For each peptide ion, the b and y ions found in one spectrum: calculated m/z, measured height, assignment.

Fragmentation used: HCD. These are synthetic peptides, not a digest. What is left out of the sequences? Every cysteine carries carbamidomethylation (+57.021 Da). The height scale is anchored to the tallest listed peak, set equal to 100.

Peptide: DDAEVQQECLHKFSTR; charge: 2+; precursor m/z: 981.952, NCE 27
```text
(866.9254 m/z, 100) [y(14)^2]
(431.1409 m/z, 74) [b(4)]
(924.4389 m/z, 74) [y(15)^2]
(766.8856 m/z, 67) [y(12)^2]
(510.2671 m/z, 62) [y(4)]
(775.4210 m/z, 52) [y(6)]
(638.3621 m/z, 51) [y(5)]
(363.1987 m/z, 44) [y(3)]
(1048.5356 m/z, 44) [y(8)]
(302.0983 m/z, 33) [b(3)]
(717.3513 m/z, 31) [y(11)^2]
(530.2093 m/z, 29) [b(5)]
(1177.5782 m/z, 28) [y(9)]
(831.4069 m/z, 25) [y(13)^2]
(1305.6368 m/z, 25) [y(10)]
(1433.6954 m/z, 22) [y(11)]
(175.1190 m/z, 16) [y(1)]
(915.3690 m/z, 12) [b(8)]
(888.5050 m/z, 11) [y(7)]
(658.2679 m/z, 9) [b(6)]
(786.3264 m/z, 9) [b(7)]
(276.1666 m/z, 8) [y(2)]
```

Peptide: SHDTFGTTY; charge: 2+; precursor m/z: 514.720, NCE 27
```text
(182.0812 m/z, 100) [y(1)]
(283.1288 m/z, 65) [y(2)]
(746.3104 m/z, 42) [b(7)]
(847.3581 m/z, 33) [b(8)]
(645.2627 m/z, 24) [b(6)]
(225.0982 m/z, 19) [b(2)]
(588.2413 m/z, 16) [b(5)]
(441.1729 m/z, 13) [b(4)]
(340.1252 m/z, 8) [b(3)]
(804.3410 m/z, 2) [y(7)]
(424.1827 m/z, 1) [b(8)^2]
(384.1765 m/z, 1) [y(3)]
```

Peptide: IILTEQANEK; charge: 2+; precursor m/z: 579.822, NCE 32
```text
(932.4683 m/z, 100) [y(8)]
(227.1754 m/z, 64) [b(2)]
(819.3843 m/z, 55) [y(7)]
(718.3366 m/z, 21) [y(6)]
(589.2940 m/z, 14) [y(5)]
(461.2354 m/z, 14) [y(4)]
(390.1983 m/z, 13) [y(3)]
(1045.5524 m/z, 9) [y(9)]
(340.2595 m/z, 4) [b(3)]
(147.1128 m/z, 3) [y(1)]
(466.7378 m/z, 3) [y(8)^2]
(276.1554 m/z, 2) [y(2)]
(410.1958 m/z, 2) [y(7)^2]
(441.3072 m/z, 1) [b(4)]
(359.6719 m/z, 1) [y(6)^2]
(523.2798 m/z, 1) [y(9)^2]
(570.3497 m/z, 1) [b(5)]
(698.4083 m/z, 1) [b(6)]
```

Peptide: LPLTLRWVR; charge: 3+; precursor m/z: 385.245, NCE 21
```text
(520.8218 m/z, 100) [y(8)^2]
(472.2954 m/z, 28) [y(7)^2]
(415.7534 m/z, 6) [y(6)^2]
(211.1441 m/z, 2) [b(2)]
(175.1190 m/z, 1) [y(1)]
(365.2296 m/z, 1) [y(5)^2]
(460.2667 m/z, 1) [y(3)]
```

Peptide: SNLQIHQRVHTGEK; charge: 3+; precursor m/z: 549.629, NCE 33
```text
(723.4022 m/z, 100) [y(12)^2]
(202.0822 m/z, 91) [b(2)]
(666.8602 m/z, 78) [y(11)^2]
(602.8309 m/z, 77) [y(10)^2]
(546.2889 m/z, 62) [y(9)^2]
(657.8549 m/z, 25) [b(11)^2]
(315.1663 m/z, 23) [b(3)]
(147.1128 m/z, 19) [y(1)]
(477.7594 m/z, 18) [y(8)^2]
(434.2245 m/z, 17) [y(4)]
(333.1768 m/z, 14) [y(3)]
(750.8870 m/z, 10) [b(13)^2]
(780.4237 m/z, 9) [y(13)^2]
(571.2834 m/z, 8) [y(5)]
(1091.5704 m/z, 7) [y(9)]
(443.2249 m/z, 7) [b(4)]
(954.5115 m/z, 7) [y(8)]
(607.3311 m/z, 6) [b(10)^2]
(413.7301 m/z, 6) [y(7)^2]
```

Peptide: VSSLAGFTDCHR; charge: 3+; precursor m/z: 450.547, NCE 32
```text
(892.3730 m/z, 100) [y(7)]
(688.2831 m/z, 87) [y(5)]
(963.4101 m/z, 75) [y(8)]
(472.2085 m/z, 55) [y(3)]
(587.2355 m/z, 43) [y(4)]
(482.2087 m/z, 43) [y(8)^2]
(446.6902 m/z, 39) [y(7)^2]
(175.1190 m/z, 34) [y(1)]
(187.1077 m/z, 29) [b(2)]
(835.3516 m/z, 28) [y(6)]
(344.6452 m/z, 21) [y(5)^2]
(418.1794 m/z, 18) [y(6)^2]
(312.1779 m/z, 15) [y(2)]
(538.7507 m/z, 9) [y(9)^2]
(236.6079 m/z, 6) [y(3)^2]
(1076.4941 m/z, 4) [y(9)]
(625.7828 m/z, 4) [y(11)^2]
(294.1214 m/z, 3) [y(4)^2]
(582.2667 m/z, 3) [y(10)^2]
(274.1397 m/z, 1) [b(3)]
(156.5926 m/z, 1) [y(2)^2]
```

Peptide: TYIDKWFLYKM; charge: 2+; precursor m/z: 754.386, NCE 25
```text
(1230.6194 m/z, 100) [b(9)]
(265.1183 m/z, 96) [b(2)]
(278.1533 m/z, 76) [y(2)]
(1243.6544 m/z, 73) [y(9)]
(1067.5560 m/z, 52) [b(8)]
(622.3308 m/z, 47) [y(9)^2]
(1130.5703 m/z, 44) [y(8)]
(441.2166 m/z, 40) [y(3)]
```

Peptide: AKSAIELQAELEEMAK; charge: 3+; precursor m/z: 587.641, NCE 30
```text
(920.4393 m/z, 100) [y(8)]
(720.3597 m/z, 71) [y(6)]
(600.3351 m/z, 70) [b(6)]
(849.4022 m/z, 52) [y(7)]
(607.2756 m/z, 50) [y(5)]
(713.4192 m/z, 32) [b(7)]
(478.2330 m/z, 28) [y(4)]
(471.2926 m/z, 21) [b(5)]
(349.1904 m/z, 18) [y(3)]
(841.4778 m/z, 17) [b(8)]
(218.1499 m/z, 15) [y(2)]
(1048.4979 m/z, 15) [y(9)]
(200.1394 m/z, 15) [b(2)]
(912.5149 m/z, 11) [b(9)]
(147.1128 m/z, 11) [y(1)]
(1041.5575 m/z, 10) [b(10)]
(357.2133 m/z, 10) [b(7)^2]
(300.6712 m/z, 7) [b(6)^2]
(421.2425 m/z, 6) [b(8)^2]
(358.2085 m/z, 5) [b(4)]
(360.6835 m/z, 5) [y(6)^2]
(425.2048 m/z, 5) [y(7)^2]
(642.3457 m/z, 4) [b(12)^2]
(1161.5820 m/z, 3) [y(10)]
(287.1714 m/z, 3) [b(3)]
(460.7233 m/z, 2) [y(8)^2]
(1154.6416 m/z, 1) [b(11)]
(456.7611 m/z, 1) [b(9)^2]
(524.7526 m/z, 1) [y(9)^2]
(581.2946 m/z, 1) [y(10)^2]
```

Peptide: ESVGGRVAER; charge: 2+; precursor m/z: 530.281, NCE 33
```text
(175.1190 m/z, 100) [y(1)]
(465.7594 m/z, 69) [y(9)^2]
(885.4424 m/z, 55) [b(9)]
(217.0819 m/z, 22) [b(2)]
(375.1987 m/z, 15) [y(3)]
(474.2671 m/z, 15) [y(4)]
(756.3999 m/z, 8) [b(8)]
(372.7092 m/z, 8) [y(7)^2]
(422.2434 m/z, 7) [y(8)^2]
(744.4111 m/z, 5) [y(7)]
(586.2944 m/z, 5) [b(6)]
(304.1616 m/z, 4) [y(2)]
```

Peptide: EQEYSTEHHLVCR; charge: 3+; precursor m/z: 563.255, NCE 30
```text
(569.7747 m/z, 100) [y(9)^2]
(651.3064 m/z, 79) [y(10)^2]
(715.8277 m/z, 70) [y(11)^2]
(526.2587 m/z, 31) [y(8)^2]
(684.3610 m/z, 26) [y(5)]
(411.2136 m/z, 25) [y(6)^2]
(547.3021 m/z, 18) [y(4)]
(434.2180 m/z, 12) [y(3)]
(821.4199 m/z, 11) [y(6)]
(258.1085 m/z, 9) [b(2)]
(475.7349 m/z, 8) [y(7)^2]
(335.1496 m/z, 6) [y(2)]
(175.1190 m/z, 5) [y(1)]
(342.6841 m/z, 5) [y(5)^2]
(950.4625 m/z, 3) [y(7)]
(387.1510 m/z, 2) [b(3)]
(1051.5101 m/z, 2) [y(8)]
(1138.5422 m/z, 2) [y(9)]
(779.8570 m/z, 1) [y(12)^2]
```

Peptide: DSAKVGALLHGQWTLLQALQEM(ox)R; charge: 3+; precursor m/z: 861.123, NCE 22
```text
(789.4254 m/z, 100) [b(15)^2]
(945.5153 m/z, 86) [b(18)^2]
(909.9967 m/z, 83) [b(17)^2]
(845.9674 m/z, 81) [b(16)^2]
(1002.0573 m/z, 75) [b(19)^2]
(891.4353 m/z, 69) [y(7)]
(579.2555 m/z, 67) [y(4)]
(1066.0865 m/z, 66) [b(20)^2]
(763.3767 m/z, 65) [y(6)]
(1090.5858 m/z, 62) [y(19)^2]
(1004.5193 m/z, 55) [y(8)]
(1041.0516 m/z, 54) [y(18)^2]
(692.3396 m/z, 51) [y(5)]
(451.1969 m/z, 47) [y(3)]
(1117.6034 m/z, 36) [y(9)]
(322.1544 m/z, 26) [y(2)]
(1130.6079 m/z, 26) [b(21)^2]
(496.7798 m/z, 25) [b(10)^2]
(175.1190 m/z, 21) [y(1)]
```

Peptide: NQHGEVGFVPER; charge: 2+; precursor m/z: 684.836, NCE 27
```text
(563.7856 m/z, 100) [y(10)^2]
(989.5051 m/z, 46) [y(9)]
(401.2143 m/z, 29) [y(3)]
(704.3726 m/z, 25) [y(6)]
(1126.5640 m/z, 24) [y(10)]
(380.1677 m/z, 19) [b(3)]
(803.4410 m/z, 16) [y(7)]
(968.4584 m/z, 13) [b(9)]
(665.3002 m/z, 11) [b(6)]
(243.1088 m/z, 10) [b(2)]
(566.2318 m/z, 10) [b(5)]
(932.4836 m/z, 9) [y(8)]
(500.2827 m/z, 8) [y(4)]
(175.1190 m/z, 6) [y(1)]
(869.3900 m/z, 6) [b(8)]
(437.1891 m/z, 5) [b(4)]
(627.8149 m/z, 5) [y(11)^2]
(402.2242 m/z, 3) [y(7)^2]
(647.3511 m/z, 3) [y(5)]
(722.3217 m/z, 2) [b(7)]
(1194.5538 m/z, 1) [b(11)]
```

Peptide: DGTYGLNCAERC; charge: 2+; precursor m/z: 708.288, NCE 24
```text
(979.4084 m/z, 100) [y(8)]
(809.3029 m/z, 80) [y(6)]
(571.7395 m/z, 60) [y(9)^2]
(274.1034 m/z, 44) [b(3)]
(695.2599 m/z, 33) [y(5)]
(335.1496 m/z, 26) [y(2)]
(922.3870 m/z, 25) [y(7)]
(1142.4717 m/z, 23) [y(9)]
(535.2293 m/z, 20) [y(4)]
(464.1922 m/z, 17) [y(3)]
(622.2634 m/z, 16) [y(10)^2]
(179.0485 m/z, 13) [y(1)]
(494.1881 m/z, 12) [b(5)]
(607.2722 m/z, 11) [b(6)]
(1237.5266 m/z, 7) [b(11)]
(437.1667 m/z, 7) [b(4)]
(619.2670 m/z, 5) [b(11)^2]
(721.3151 m/z, 4) [b(7)]
(650.7741 m/z, 3) [y(11)^2]
(173.0557 m/z, 3) [b(2)]
(490.2079 m/z, 3) [y(8)^2]
(1081.4255 m/z, 3) [b(10)]
(881.3458 m/z, 3) [b(8)]
(461.6971 m/z, 2) [y(7)^2]
(952.3829 m/z, 2) [b(9)]
(405.1551 m/z, 1) [y(6)^2]
(1243.5194 m/z, 1) [y(10)]
```

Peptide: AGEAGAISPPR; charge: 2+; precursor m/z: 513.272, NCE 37
```text
(768.4363 m/z, 100) [y(8)]
(129.0659 m/z, 78) [b(2)]
(175.1190 m/z, 56) [y(1)]
(258.1085 m/z, 24) [b(3)]
(384.7218 m/z, 9) [y(8)^2]
```